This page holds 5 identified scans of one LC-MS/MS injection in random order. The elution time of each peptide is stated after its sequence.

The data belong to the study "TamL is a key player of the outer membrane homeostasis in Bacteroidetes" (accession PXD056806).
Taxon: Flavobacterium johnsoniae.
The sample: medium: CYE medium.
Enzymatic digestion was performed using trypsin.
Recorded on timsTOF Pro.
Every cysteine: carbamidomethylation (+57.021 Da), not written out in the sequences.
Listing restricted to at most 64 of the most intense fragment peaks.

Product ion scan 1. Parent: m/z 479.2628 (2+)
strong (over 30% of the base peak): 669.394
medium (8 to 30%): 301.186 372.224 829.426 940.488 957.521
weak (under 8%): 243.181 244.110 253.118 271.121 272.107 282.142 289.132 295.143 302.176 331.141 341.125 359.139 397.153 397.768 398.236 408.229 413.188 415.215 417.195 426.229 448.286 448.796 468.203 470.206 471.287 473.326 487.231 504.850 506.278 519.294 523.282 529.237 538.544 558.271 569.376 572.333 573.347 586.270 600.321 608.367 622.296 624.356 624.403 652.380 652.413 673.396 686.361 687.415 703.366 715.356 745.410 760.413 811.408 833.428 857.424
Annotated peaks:
m/z 271.121: b2-H2O+
m/z 272.107: b2-NH3+
m/z 289.132: b2+
m/z 301.186: y3+
m/z 341.125: internal CPT-H2O
m/z 359.139: internal CPT
m/z 372.224: y4+
m/z 415.215: y8++
m/z 470.206: b4-NH3+
m/z 471.287: y5+
m/z 487.231: b4+
m/z 523.282: internal PTVAGP
m/z 572.333: y6+
m/z 669.394: y7+
m/z 811.408: b8+
m/z 829.426: y8+
m/z 957.521: prec+
Proposed sequence: KCPTVAGPK, very high
Eluted at 23.6 min

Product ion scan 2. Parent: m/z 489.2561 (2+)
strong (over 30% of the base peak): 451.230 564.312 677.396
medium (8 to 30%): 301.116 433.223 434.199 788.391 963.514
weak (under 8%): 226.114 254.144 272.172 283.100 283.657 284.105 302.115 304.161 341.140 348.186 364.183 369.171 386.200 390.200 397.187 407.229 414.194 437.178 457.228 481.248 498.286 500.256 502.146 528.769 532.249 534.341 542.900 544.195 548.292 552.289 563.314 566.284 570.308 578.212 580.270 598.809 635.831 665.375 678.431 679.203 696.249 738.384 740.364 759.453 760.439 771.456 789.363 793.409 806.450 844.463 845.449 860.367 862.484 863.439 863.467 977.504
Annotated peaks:
m/z 283.100: b3-H2O+
m/z 301.116: b3+
m/z 304.161: y2+
m/z 386.200: a4+
m/z 390.200: internal IFE
m/z 414.194: b4+
m/z 433.223: y3-H2O+
m/z 434.199: y3-NH3+
m/z 451.230: y3+
m/z 564.312: y4+
m/z 677.396: y5+
m/z 844.463: y7-H2O+
m/z 845.449: y7-NH3+
m/z 862.484: y7+
m/z 977.504: prec+
Proposed sequence: N(deam)GQIIFER, high; NGQ(deam)IIFER, very low
These differ only in where the modification sits.
Eluted at 49.3 min

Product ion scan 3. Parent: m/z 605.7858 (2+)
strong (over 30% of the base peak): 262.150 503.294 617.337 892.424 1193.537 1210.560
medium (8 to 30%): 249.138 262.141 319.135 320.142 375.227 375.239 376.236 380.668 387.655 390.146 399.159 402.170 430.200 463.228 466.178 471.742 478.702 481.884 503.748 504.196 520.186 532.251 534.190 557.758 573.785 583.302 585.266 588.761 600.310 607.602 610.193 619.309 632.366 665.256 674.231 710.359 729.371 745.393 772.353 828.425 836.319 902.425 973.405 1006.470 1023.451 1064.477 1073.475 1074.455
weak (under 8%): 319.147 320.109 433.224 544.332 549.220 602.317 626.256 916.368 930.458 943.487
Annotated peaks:
m/z 262.150: y2+
m/z 319.135: b3+
m/z 375.239: y3+
m/z 390.146: internal NM(ox)Q
m/z 466.178: b4+
m/z 471.742: y8-CH4SO++
m/z 503.294: y4+
m/z 503.748: y8++
m/z 532.251: y9++
m/z 573.785: prec-CH4SO++
m/z 600.310: y5-NH3+
m/z 617.337: y5+
m/z 745.393: y6+
m/z 836.319: b7+
m/z 892.424: y7+
m/z 1006.470: y8+
m/z 1210.560: prec+
Proposed sequence: FGNM(ox)QNQISR, very high
Eluted at 48.1 min

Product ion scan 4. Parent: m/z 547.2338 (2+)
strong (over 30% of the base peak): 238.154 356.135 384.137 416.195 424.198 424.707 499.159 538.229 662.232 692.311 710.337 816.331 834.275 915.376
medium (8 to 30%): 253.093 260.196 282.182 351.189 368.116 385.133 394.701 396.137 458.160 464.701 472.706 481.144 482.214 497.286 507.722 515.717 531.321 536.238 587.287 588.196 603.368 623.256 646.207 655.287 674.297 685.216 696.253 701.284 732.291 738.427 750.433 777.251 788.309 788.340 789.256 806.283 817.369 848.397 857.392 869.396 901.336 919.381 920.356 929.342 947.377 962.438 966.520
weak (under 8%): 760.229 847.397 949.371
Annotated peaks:
m/z 253.093: internal DH
m/z 260.196: y2+
m/z 356.135: a3+
m/z 384.137: b3+
m/z 424.198: y7++
m/z 472.706: y8-H2O++
m/z 481.144: b4-H2O+
m/z 499.159: b4+
m/z 538.229: prec-H2O++
m/z 662.232: b5+
m/z 692.311: y6-H2O+
m/z 710.337: y6+
m/z 777.251: b6+
m/z 806.283: a7+
m/z 834.275: b7+
m/z 847.397: y7+
m/z 929.342: b8-H2O+
m/z 962.438: y8+
Proposed sequence: MDHDYDGIK, very high
Eluted at 55.4 min

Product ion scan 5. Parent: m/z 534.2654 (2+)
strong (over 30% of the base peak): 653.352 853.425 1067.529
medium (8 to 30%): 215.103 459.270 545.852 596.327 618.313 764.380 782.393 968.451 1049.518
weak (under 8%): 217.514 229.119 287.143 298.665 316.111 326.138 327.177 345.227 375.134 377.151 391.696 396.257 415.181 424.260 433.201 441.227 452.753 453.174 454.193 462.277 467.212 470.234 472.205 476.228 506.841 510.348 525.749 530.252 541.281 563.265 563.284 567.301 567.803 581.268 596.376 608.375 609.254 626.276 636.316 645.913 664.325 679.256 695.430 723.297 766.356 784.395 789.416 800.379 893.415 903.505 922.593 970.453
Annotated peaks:
m/z 215.103: b2+
m/z 298.665: y5++
m/z 327.177: y6++
m/z 345.227: y3+
m/z 391.696: y7++
m/z 415.181: b4+
m/z 454.193: b5-H2O+
m/z 459.270: y4+
m/z 472.205: b5+
m/z 525.749: prec-NH3++
m/z 581.268: a6+
m/z 596.327: y5+
m/z 609.254: b6+
m/z 636.316: y6-NH3+
m/z 653.352: y6+
m/z 723.297: b7+
m/z 764.380: y7-H2O+
m/z 782.393: y7+
m/z 853.425: y8+
m/z 893.415: b9+
m/z 968.451: y9+
m/z 1067.529: prec+
Proposed sequence: VDAEGHNLGR, very high
Eluted at 57.6 min